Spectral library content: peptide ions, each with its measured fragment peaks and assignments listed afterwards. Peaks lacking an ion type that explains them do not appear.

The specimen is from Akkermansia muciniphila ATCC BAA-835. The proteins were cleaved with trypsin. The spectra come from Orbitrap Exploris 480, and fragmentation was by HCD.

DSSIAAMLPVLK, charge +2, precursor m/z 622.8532
129.10 19 y1-H2O
147.11 7 y1
157.13 4 int(IA-CO)
173.13 14 int(SI-CO)
175.07 7 a2
185.06 8 b2-H2O
185.13 4 int(IA)
201.12 8 int(SI)
203.07 6 b2
260.20 11 y2
272.09 51 b3-H2O
274.12 7 int(AAM)
290.10 16 b3
310.21 10 int(LPV)
375.19 5 a4
385.17 18 b4-H2O
387.21 5 int(IAAM)
403.18 6 b4
456.32 74 y4
474.23 4 b5
569.40 18 y5
700.44 26 y6
771.48 56 y7
842.52 100 y8
955.60 10 y9
1042.64 4 y10
Estimated probability: 99%

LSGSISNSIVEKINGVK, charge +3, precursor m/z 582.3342
102.05 26 imm. E
129.10 91 y1-H2O
147.11 24 y1
173.13 70 a2
201.12 57 b2
240.13 27 b3-H2O
327.16 16 b4-H2O
600.85 20 y11²⁺
644.37 68 y12²⁺
658.42 17 y6
700.91 25 y13²⁺
701.41 27 y13²⁺ isotope
744.42 21 y14²⁺
772.93 52 y15²⁺
773.44 56 y15²⁺ isotope
787.46 40 y7
807.44 19 y16-H2O²⁺
807.94 23 y16-NH3²⁺
816.45 100 y16²⁺
886.54 72 y8
999.62 32 y9
1086.66 24 y10
1200.71 23 y11
1287.73 38 y12
Estimated probability: 99%

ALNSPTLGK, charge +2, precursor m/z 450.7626
129.10 56 y1-H2O
130.09 6 y1-NH3
147.11 11 y1
157.13 100 a2
185.13 25 b2
186.12 8 y2-H2O
204.13 11 y2
249.16 26 y5-H2O²⁺
271.18 6 a3
299.17 5 b3
317.22 9 y3
497.31 5 y5-H2O
515.32 36 y5
602.35 26 y6
698.39 8 y7-H2O
699.37 21 y7-NH3
716.39 60 y7
Estimated probability: 99%

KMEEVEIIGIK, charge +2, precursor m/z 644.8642
101.11 8 a1
104.05 12 imm. M
129.10 100 y1-H2O
130.09 12 y1-NH3
147.11 24 y1
260.14 9 b2
260.20 6 y2
317.22 25 y3
358.16 4 int(EEV)
371.18 4 b3-H2O
389.19 6 b3
390.13 4 int(MEE)
430.30 18 y4
543.39 10 y5
635.86 6 prec-H2O²⁺
636.35 24 prec-NH3²⁺
672.43 14 y6
729.31 4 b6-NH3
746.34 11 b6
771.50 14 y7
859.42 20 b7
900.54 20 y8
972.51 8 b8
1142.61 8 b10
1160.62 57 y10
Estimated probability: 99%